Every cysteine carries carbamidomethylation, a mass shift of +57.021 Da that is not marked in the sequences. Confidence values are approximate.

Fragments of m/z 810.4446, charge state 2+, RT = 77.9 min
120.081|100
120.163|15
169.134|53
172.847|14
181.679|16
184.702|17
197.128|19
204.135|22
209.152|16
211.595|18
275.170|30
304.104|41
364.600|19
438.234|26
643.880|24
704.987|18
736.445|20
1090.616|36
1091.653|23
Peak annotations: y2 204.135 | y3 275.170 | y4 438.234 | y10 1090.616 | y12 2+ 643.880 | PV-CO internal 169.134 | PV internal 197.128 | imm. F 120.081
Likeliest peptide: DAFPVAGQK[+42.0106]LIYAGK (prob. 90%)
Monoisotopic mass: 1618.8719 Da | Error: +1.7 ppm | Bond coverage: 5 of 14 | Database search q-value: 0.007 | Observed mass: 1618.875 Da

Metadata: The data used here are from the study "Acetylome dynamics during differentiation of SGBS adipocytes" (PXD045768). Organism of origin: Homo sapiens. Experimental condition: strain: SGBS; material: differentiating adipocytes (cells); treatment: adipogenic differentiation; extract: acetyl-lysine immunoaffinity enriched peptides. Protease used: trypsin. Data were collected on Q Exactive HF.